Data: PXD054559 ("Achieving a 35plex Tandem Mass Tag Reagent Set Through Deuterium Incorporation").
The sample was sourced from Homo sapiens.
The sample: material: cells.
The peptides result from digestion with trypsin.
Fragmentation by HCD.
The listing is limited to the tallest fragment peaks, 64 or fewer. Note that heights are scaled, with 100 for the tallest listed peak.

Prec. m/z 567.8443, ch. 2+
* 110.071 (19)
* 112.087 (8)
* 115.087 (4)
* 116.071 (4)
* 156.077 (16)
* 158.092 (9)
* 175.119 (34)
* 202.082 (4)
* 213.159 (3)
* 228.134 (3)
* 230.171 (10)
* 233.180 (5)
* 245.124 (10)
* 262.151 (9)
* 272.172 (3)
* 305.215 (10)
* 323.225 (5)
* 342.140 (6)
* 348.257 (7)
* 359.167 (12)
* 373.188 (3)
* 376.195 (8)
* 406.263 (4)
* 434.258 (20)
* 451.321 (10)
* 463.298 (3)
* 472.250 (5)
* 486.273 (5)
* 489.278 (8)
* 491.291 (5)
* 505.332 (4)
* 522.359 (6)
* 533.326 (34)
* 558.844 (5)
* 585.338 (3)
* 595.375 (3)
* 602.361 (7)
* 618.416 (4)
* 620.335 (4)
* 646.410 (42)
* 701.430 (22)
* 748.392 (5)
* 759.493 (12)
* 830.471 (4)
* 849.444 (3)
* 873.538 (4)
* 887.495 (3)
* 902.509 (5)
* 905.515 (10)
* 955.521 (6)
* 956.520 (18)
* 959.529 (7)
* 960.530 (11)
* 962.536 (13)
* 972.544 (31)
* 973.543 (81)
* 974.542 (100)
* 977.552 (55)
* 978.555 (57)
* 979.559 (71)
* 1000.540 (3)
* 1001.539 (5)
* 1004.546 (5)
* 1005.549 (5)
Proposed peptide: (+304.21)-EVIINSR
Conf.: 0.99
Elemental formula: C43[13C]7H88N12[15N]2O15
Mass error: +1.0 ppm
Intensity explained: 30%
Bond coverage: 6 of 6
Measured neutral mass: 1133.674 Da
Residues the ladder does not order: none
Ion assignments: 112.087 R-NH3 immonium, 158.092 y1-NH3, 175.119 y1, 245.124 y2-NH3, 262.151 y2, 305.215 intact tag, 359.167 y3-NH3, 376.195 y3, 406.263 a1, 434.258 b1, 472.250 y4-NH3, 489.278 y4, 505.332 a2, 533.326 b2, 558.844 p-H2O++, 585.338 y5-NH3, 602.361 y5, 618.416 a3, 646.410 b3, 701.430 y6, 759.493 b4, 873.538 b5